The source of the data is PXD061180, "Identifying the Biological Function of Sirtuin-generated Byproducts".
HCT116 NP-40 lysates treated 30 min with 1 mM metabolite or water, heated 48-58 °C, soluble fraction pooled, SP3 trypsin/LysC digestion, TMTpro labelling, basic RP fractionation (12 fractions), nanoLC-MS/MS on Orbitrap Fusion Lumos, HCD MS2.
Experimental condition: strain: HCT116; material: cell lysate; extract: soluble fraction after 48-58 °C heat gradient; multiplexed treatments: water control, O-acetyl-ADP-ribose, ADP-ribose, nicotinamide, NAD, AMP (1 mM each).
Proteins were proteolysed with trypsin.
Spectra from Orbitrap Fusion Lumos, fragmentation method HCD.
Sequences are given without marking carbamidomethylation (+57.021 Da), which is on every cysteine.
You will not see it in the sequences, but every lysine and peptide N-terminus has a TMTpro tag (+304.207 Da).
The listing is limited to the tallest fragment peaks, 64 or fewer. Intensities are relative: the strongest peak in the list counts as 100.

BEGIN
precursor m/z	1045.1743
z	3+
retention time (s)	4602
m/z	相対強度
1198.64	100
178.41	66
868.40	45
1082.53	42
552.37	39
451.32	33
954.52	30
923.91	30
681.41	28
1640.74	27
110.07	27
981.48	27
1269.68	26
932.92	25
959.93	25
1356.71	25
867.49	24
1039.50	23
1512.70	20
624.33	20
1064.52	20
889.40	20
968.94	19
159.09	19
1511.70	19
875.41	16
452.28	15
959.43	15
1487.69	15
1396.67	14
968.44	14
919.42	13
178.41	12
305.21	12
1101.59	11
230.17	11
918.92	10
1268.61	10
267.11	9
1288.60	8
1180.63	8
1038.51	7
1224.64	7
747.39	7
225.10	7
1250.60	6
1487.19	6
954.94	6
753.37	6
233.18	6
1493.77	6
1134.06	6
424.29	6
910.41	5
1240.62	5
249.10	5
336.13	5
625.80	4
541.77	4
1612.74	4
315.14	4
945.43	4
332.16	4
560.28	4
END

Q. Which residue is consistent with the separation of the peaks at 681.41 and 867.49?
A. A difference of 186.08 is observed; it matches tryptophan (W), residue mass 186.08.

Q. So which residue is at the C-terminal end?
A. K, that is, lysine.

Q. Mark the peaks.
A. 110.07 imm. H | 159.09 imm. W | 225.10 int(HS) | 249.10 int(EH-H2O) | 267.11 int(EH) | 305.21 intact tag | 315.14 int(WQ) | 332.16 int(PFS) | 424.29 a1+ | 451.32 y1+ | 452.28 b1+ | 552.37 y2+ | 624.33 b3+ | 681.41 y3+ | 747.39 y10++ | 753.37 b4+ | 867.49 y4+ | 868.40 b5+ | 889.40 b12++ | 923.91 b13-H2O++ | 932.92 b13++ | 954.52 y5+ | 959.43 b14-H2O++ | 959.93 b14-NH3++ | 968.44 b14++ | 968.94 b14++ isotope | 981.48 b6+ | 1039.50 precursor-NH3+++ | 1064.52 b7-H2O+ | 1082.53 b7+ | 1101.59 y6+ | 1180.63 y7-H2O+ | 1198.64 y7+ | 1240.62 a8+ | 1250.60 b8-H2O+ | 1268.61 b8+ | 1269.68 y8+ | 1356.71 y9+ | 1396.67 b9+ | 1493.77 y10+ | 1511.70 b10+ | 1512.70 b10+ isotope | 1612.74 a11+ | 1640.74 b11+

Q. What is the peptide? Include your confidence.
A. FGDEDLTWQDEHSAPFSWETK
Certainty: 99%

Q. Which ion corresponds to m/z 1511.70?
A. The ion b10+ accounts for m/z 1511.70: the first 10 residues (FGDEDLTWQD), charge 1+.

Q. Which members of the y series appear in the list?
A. y1, y2, y3, y4, y5, y6, y7, y8, y9 and y10.

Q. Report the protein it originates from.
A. Uncharacterized protein C1orf198 (C1orf198, Q9H425), residues 108 to 128.

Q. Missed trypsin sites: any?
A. There are none.